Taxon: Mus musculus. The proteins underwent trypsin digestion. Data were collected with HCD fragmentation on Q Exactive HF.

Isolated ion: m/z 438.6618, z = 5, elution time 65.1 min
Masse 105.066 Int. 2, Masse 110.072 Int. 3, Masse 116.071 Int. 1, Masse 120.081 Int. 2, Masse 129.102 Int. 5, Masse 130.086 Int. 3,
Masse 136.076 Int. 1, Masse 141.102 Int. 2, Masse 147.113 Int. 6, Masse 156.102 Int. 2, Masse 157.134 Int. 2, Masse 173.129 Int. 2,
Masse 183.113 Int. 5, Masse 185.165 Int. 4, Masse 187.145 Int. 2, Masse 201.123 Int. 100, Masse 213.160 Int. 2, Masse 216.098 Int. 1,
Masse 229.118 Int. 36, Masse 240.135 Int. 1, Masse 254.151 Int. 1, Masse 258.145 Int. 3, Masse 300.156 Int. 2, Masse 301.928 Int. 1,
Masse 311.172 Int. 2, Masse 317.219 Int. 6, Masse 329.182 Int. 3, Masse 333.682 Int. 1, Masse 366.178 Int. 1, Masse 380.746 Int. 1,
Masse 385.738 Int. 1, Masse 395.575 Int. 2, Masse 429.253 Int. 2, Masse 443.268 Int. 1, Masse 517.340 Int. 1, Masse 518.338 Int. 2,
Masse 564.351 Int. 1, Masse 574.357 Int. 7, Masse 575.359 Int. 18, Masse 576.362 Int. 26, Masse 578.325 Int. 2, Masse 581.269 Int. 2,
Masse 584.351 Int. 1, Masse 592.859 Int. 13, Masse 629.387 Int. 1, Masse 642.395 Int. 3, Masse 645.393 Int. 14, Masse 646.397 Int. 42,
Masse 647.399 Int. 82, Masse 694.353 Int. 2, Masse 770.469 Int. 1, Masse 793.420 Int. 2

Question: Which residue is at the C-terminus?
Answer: K (lysine).

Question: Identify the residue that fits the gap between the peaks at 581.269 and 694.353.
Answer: It works out to 113.084, which fits leucine or isoleucine (L/I) (residue mass 113.084).

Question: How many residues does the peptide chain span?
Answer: 20 residues.

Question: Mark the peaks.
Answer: 110.072 imm. H; 129.102 y1-18; 130.086 y1-17; 147.113 y1; 216.098 b2; 258.145 y2-17; 311.172 b3-18; 329.182 b3; 395.575 y11^3; 564.351 y10^2; 581.269 b5; 584.351 y11-17^2; 592.859 y11^2; 642.395 y12^2; 694.353 b6; 793.420 b7

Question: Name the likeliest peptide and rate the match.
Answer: SQIHDIVLVGGSTRIPKIQK
Est. probability: 0.99

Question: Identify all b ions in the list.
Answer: b2, b3, b5, b6 and b7.